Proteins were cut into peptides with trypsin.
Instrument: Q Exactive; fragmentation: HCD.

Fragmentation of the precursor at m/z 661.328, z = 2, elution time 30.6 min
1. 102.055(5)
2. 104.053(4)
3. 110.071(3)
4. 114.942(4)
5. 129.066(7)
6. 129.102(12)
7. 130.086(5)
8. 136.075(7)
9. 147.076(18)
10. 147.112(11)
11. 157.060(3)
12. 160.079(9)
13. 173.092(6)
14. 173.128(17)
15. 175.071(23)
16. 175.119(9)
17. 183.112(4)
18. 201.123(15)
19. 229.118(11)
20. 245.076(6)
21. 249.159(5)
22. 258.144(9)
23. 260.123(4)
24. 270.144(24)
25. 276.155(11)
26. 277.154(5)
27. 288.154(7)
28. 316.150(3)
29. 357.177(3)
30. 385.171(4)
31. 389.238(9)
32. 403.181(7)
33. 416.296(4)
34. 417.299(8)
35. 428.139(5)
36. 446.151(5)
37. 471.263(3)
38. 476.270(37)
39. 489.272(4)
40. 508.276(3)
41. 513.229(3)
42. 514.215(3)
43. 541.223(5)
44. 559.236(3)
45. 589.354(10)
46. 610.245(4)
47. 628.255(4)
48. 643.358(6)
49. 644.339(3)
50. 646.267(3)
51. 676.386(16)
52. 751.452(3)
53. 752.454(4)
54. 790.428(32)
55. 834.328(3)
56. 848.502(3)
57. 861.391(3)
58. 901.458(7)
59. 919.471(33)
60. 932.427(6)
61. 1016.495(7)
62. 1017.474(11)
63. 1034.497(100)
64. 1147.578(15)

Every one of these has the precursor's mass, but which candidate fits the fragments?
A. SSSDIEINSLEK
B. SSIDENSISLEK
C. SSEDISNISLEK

B

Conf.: near certain
Explained peaks:
mz,ion
102.055,immonium E
129.102,y1-H2O
130.086,y1-NH3
147.076,a2
147.112,y1
157.060,b2-H2O
173.128,internal-SI-CO
175.071,b2
183.112,internal-SI-H2O
201.123,internal-SI
229.118,internal-ID
245.076,internal-DE
258.144,y2-H2O
270.144,b3-H2O
276.155,y2
288.154,b3
316.150,internal-SID
385.171,b4-H2O
389.238,y3
403.181,b4
446.151,internal-DENS
476.270,y4
514.215,b5-H2O
589.354,y5
628.255,b6-H2O
646.267,b6
676.386,y6
790.428,y7
901.458,y8-H2O
919.471,y8
1016.495,y9-H2O
1017.474,y9-NH3
1034.497,y9
1147.578,y10